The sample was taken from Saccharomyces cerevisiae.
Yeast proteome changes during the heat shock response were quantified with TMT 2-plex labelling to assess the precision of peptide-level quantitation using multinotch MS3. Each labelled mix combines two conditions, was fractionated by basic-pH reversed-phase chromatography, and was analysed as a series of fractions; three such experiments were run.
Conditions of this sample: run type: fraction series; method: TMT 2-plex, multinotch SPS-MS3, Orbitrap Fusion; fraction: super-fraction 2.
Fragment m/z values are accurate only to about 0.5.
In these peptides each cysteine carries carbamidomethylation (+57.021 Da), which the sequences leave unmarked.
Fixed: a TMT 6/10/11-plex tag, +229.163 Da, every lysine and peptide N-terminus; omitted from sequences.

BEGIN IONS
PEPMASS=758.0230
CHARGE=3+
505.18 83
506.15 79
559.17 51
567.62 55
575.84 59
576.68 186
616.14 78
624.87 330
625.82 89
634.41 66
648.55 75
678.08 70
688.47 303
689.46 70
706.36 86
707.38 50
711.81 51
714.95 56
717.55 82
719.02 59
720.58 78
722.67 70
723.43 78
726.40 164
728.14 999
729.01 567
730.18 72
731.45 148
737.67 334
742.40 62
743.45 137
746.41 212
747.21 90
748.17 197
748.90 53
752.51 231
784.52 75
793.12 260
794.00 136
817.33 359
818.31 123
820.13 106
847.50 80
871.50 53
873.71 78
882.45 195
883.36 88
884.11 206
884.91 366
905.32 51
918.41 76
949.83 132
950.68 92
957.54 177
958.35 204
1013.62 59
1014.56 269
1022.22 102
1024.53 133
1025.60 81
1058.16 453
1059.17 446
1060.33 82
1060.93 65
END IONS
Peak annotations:
mz,ion
505.18,y4
634.41,y5 +E
748.17,y6 +N
1024.53,y8 +YI
648.55,y10++ +RD
728.14,y11++ +C
793.12,y12++ +E
957.54,y15++ +LSE
559.17,b3 +ELS
688.47,b4 +E
817.33,b5 +E
624.87,b8++ +CRD
706.36,b9++ +Y
820.13,b11++ +IN
949.83,b13++ +EM
689.46,b4 M+1
818.31,b5 M+1
1025.60,y8 M+1
Interpretation: ELSEECRDYINEMQAR
Match confidence: near certain
Alternatives: none found
Mods: only the fixed ones
Elemental formula: C90[13C]4H151N26[15N]O34S2
Theoretical neutral mass: 2271.0463 Da
Error: +0.4 ppm
Intensity explained: 36%
Bond coverage: 11 of 15
Protein's organism: Saccharomyces cerevisiae
Precursor neutral mass: 2271.047 Da